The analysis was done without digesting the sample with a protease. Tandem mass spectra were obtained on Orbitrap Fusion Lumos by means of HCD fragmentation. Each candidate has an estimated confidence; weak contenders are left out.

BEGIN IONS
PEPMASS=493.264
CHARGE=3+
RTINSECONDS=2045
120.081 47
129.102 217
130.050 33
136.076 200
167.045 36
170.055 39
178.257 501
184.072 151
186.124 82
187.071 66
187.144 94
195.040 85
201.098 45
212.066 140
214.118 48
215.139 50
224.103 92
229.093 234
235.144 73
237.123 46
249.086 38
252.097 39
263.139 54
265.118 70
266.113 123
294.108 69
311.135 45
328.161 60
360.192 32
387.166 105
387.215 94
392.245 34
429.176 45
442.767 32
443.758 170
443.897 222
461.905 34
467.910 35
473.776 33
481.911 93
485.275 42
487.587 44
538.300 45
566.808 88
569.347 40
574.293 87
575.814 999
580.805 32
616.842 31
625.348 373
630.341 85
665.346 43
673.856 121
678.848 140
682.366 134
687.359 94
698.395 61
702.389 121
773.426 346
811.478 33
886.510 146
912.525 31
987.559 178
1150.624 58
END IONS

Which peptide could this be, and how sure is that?
NNVYTIAKRNVEG - very high

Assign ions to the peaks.
| m/z | ion |
|---|---|
| 136.076 | imm. Y |
| 186.124 | internal NV-CO |
| 187.071 | y2-H2O |
| 187.144 | internal TI-CO |
| 201.098 | a2 |
| 212.066 | b2-NH3 |
| 214.118 | internal NV |
| 215.139 | internal TI |
| 229.093 | b2 |
| 235.144 | internal VY-CO |
| 237.123 | internal YT-CO |
| 263.139 | internal VY |
| 265.118 | internal YT |
| 311.135 | b3-NH3 |
| 328.161 | b3 |
| 387.215 | y7++ |
| 443.758 | y8++ |
| 485.275 | y9-H2O++ |
| 487.587 | precursor-NH3+++ |
| 566.808 | y10-H2O++ |
| 574.293 | y5 |
| 575.814 | y10++ |
| 625.348 | y11++ |
| 673.856 | y12-NH3++ |
| 682.366 | y12++ |
| 702.389 | y6 |
| 773.426 | y7 |
| 886.510 | y8 |
| 987.559 | y9 |
| 1150.624 | y10 |

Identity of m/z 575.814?
m/z 575.814 is y10++: the last 10 residues (YTIAKRNVEG), charge 2+.

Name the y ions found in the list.
y5, y6, y7, y8, y9, y10, y11 and y12.

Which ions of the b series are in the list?
b2 and b3.